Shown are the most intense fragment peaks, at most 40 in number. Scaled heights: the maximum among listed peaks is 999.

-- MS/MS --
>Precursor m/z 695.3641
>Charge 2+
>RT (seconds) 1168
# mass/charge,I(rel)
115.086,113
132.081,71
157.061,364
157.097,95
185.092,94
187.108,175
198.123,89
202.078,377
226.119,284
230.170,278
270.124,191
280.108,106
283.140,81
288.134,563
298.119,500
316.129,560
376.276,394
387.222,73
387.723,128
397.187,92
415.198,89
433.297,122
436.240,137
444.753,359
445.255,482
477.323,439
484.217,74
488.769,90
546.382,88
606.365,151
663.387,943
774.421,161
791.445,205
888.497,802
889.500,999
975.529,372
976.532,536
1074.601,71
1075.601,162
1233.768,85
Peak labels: [(376.276, "y1 +K(tmt)"), (477.323, "y2 +T"), (606.365, "y3 +E"), (663.387, "y4 +G"), (791.445, "y5 +Q"), (888.497, "y6 +P"), (444.753, "y6++"), (975.529, "y7 +S"), (1074.601, "y8 +V"), (316.129, "b2 +EW"), (415.198, "b3 +V"), (774.421, "y5-NH3"), (387.222, "y5-H2O++"), (436.240, "y6-NH3++"), (298.119, "b2-H2O"), (397.187, "b3-H2O"), (484.217, "b4-H2O"), (288.134, "a2"), (157.097, "internal SP-CO"), (185.092, "internal SP"), (187.108, "internal VS"), (198.123, "internal PQ-CO"), (226.119, "internal PQ"), (283.140, "internal PQG"), (230.170, "tag ion")]
Best candidate: EWVSPQGETK(tmt) 99%
Chemical formula: C59[13C]4H97N14[15N]O20
Intensity explained: 64%
Bond coverage: 8 of 9
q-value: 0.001
Precursor neutral mass: 1388.714 Da

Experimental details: Sample source (organism): Chryseobacterium sp. P567. Experimental condition: strain: WX1; material: cells; time: 24 h; medium: doxycycline degradation medium. Digest: trypsin. Acquisition: HCD on Orbitrap Exploris 480.